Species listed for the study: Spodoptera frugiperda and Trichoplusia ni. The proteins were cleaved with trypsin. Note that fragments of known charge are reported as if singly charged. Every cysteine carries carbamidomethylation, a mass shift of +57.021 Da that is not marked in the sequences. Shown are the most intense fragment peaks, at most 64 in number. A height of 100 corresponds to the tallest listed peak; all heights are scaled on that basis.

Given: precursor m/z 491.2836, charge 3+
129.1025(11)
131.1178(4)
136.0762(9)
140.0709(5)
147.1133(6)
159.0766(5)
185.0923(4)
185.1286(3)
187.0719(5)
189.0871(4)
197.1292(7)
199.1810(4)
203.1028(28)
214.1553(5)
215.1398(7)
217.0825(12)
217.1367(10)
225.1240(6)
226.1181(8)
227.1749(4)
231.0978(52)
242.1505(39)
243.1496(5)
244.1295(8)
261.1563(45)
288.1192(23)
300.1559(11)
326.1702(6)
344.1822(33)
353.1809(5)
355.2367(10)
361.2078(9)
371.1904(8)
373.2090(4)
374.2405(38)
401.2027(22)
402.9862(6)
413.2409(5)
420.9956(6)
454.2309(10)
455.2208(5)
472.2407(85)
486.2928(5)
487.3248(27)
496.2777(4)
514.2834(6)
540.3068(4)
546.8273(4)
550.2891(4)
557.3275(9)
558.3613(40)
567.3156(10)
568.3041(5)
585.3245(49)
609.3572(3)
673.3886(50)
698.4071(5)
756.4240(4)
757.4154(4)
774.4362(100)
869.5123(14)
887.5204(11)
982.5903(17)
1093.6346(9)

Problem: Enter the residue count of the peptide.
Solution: Length: 13 residues.

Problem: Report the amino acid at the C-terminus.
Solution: Lysine, K.

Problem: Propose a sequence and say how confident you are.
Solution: TEIQILTDALLNK (prob. 99%)

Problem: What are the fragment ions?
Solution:
| m/z | ion |
|---|---|
| 129.1025 | y1-H2O |
| 147.1133 | y1 |
| 159.0766 | int DA-CO |
| 185.1286 | int AL |
| 187.0719 | int DA |
| 189.0871 | int TD-CO |
| 197.1292 | int LT-H2O |
| 199.1810 | int IL-CO |
| 203.1028 | a2 |
| 214.1553 | int IQ-CO |
| 215.1398 | int LT |
| 217.0825 | int TD |
| 227.1749 | int IL |
| 231.0978 | b2 |
| 242.1505 | int IQ |
| 244.1295 | y2-NH3 |
| 261.1563 | y2 |
| 288.1192 | int TDA |
| 300.1559 | int DAL |
| 326.1702 | b3-H2O |
| 344.1822 | b3 |
| 353.1809 | int EIQ-H2O |
| 355.2367 | int IQI |
| 371.1904 | int EIQ |
| 374.2405 | y3 |
| 401.2027 | int LTDA |
| 413.2409 | int DALL |
| 454.2309 | b4-H2O |
| 472.2407 | b4 |
| 487.3248 | y4 |
| 557.3275 | a5 |
| 558.3613 | y5 |
| 567.3156 | b5-H2O |
| 568.3041 | b5-NH3 |
| 585.3245 | b5 |
| 673.3886 | y6 |
| 698.4071 | b6 |
| 756.4240 | y7-H2O |
| 757.4154 | y7-NH3 |
| 774.4362 | y7 |
| 869.5123 | y8-H2O |
| 887.5204 | y8 |
| 982.5903 | y9-H2O |

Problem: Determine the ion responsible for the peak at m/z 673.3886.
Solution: At m/z 673.3886: y6, corresponding to the last 6 residues (DALLNK), charge 1+.

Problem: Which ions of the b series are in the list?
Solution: b2, b3, b4, b5 and b6.

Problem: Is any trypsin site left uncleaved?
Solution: Zero missed sites.

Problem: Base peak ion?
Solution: m/z 774.4362 is y7: the last 7 residues (TDALLNK), charge 1+.